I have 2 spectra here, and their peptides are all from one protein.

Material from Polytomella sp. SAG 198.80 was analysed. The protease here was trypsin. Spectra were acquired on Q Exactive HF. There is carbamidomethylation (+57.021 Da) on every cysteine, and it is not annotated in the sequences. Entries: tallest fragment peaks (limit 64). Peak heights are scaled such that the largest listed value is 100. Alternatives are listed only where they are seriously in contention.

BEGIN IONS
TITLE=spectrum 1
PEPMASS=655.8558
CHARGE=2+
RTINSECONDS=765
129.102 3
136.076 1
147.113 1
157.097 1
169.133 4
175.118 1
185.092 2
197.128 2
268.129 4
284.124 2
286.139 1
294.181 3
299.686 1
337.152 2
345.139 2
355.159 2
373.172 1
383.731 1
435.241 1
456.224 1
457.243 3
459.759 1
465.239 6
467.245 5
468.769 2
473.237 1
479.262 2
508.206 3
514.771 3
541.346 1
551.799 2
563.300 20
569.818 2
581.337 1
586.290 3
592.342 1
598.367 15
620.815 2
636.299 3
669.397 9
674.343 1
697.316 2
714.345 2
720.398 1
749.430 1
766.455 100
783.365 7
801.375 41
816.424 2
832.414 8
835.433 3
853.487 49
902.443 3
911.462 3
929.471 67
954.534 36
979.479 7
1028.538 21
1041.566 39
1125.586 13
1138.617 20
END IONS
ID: ATPSTSPAPAIAAR - 99%
Peak identities:
157.10: int PS-28
175.12: y1
185.09: int PS
268.13: int TPS-18
286.14: int TPS
373.17: int PSTS
383.73: y8^2+
468.77: y10-18^2+
569.82: y12^2+
581.34: y6-17
598.37: y6
669.40: y7
749.43: y8-17
766.46: y8
853.49: y9
954.53: y10
1041.57: y11
1138.62: y12
Likely co-fragmented peptide: ADPVKSQEYFK, charge 2, m/z 656.33; its peaks: y1 147.11, b3 284.12, y2 294.18, y3 457.24, y4 586.29, y5 714.35, y6 801.38, y7 929.47, y8 1028.54, y9 1125.59

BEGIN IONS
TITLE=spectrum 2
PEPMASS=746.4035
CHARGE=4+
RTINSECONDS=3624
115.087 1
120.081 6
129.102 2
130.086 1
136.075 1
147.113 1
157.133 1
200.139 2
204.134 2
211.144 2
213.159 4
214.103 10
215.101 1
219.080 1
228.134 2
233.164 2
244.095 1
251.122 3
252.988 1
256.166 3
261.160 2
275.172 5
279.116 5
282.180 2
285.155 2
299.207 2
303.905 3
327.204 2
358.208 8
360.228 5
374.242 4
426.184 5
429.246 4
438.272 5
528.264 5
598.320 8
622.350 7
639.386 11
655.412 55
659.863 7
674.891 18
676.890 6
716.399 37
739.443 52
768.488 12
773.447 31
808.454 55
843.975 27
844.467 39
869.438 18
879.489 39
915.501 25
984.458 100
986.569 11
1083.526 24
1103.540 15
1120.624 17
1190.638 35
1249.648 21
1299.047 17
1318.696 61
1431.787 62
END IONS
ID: DKGPSIAEADVAAAAALLQSSERPLFVAGK - 99%
Peak identities:
120.08: immonium F
129.10: y1-18
130.09: y1-17
147.11: y1
204.13: y2
211.14: int PL
215.10: int DV
228.13: int VAG
256.17: int AAL
261.16: y5^2+
275.17: y3
285.16: int AAAA
327.20: int AAAL
358.21: int PLF
374.24: y4
598.32: b6
659.86: y12^2+
716.40: y13^2+
808.45: y15^2+
843.98: y16^2+
869.44: b9
879.49: y17^2+
984.46: b10
1083.53: b11
1190.64: y11
1318.70: y12
1431.79: y13
Likely co-fragmented peptide: VLFLQGGASTQFSMIPLNLAK, charge 3, m/z 745.75; its peaks: b2 213.16, b3 360.23, y6 655.41, y9 986.57, b12 1249.65

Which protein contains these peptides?
2-hydroxyacyl-CoA lyase (PPAR00522_LOCUS4800, A0A7S0UUS4, Polytomella parva).

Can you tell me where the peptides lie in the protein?
DKGPSIAEADVAAAAALLQSSERPLFVAGK (756-785), ATPSTSPAPAIAAR (900-913).

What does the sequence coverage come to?
In residues: 44 of 1162, or 4%.